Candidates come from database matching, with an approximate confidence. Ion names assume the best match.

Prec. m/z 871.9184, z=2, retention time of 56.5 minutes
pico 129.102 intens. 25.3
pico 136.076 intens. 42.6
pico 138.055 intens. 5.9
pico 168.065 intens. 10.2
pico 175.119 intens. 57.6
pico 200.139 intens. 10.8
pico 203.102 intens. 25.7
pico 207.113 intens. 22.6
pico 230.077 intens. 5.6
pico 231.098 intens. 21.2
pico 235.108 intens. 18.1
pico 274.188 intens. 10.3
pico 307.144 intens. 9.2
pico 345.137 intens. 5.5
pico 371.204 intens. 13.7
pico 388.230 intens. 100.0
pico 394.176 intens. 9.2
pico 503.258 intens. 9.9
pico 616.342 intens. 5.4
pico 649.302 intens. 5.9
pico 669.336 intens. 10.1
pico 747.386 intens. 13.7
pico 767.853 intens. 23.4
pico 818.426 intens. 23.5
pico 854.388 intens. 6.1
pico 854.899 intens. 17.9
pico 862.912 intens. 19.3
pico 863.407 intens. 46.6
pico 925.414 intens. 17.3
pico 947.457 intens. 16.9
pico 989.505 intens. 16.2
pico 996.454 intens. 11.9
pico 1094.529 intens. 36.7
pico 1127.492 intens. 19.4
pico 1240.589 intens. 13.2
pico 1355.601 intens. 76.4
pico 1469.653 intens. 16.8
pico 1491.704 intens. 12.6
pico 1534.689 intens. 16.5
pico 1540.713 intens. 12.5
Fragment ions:
136.076  imm Y
175.119  y1
207.113  a2
230.077  internal DN
235.108  b2
274.188  y2
371.204  y3-NH3
388.230  y3
503.258  y4
616.342  y5
649.302  b6
669.336  y11^2+
747.386  y6
818.426  y7
862.912  parent-H2O^2+
863.407  parent-NH3^2+
925.414  b8
947.457  y8
996.454  b9
1094.529  y9
1127.492  b10
1240.589  b11
1355.601  b12
1469.653  b13
1491.704  y13-NH3
Best candidate: YAGNSRFEAMIDNVR (99%)
Mods: none
Precursor mass error: +0.9 ppm
Cleavages seen: 11 of 14
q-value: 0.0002
Taxon: Dreissena polymorpha
Measured neutral mass: 1741.822 Da
Residues the ladder does not order: Y1-A2, G3-N4, S5-R6

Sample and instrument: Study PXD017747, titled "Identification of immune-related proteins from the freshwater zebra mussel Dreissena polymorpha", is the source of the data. The biological material was derived from Dreissena polymorpha. Protein digestion was performed with trypsin. Data were collected on Q Exactive HF.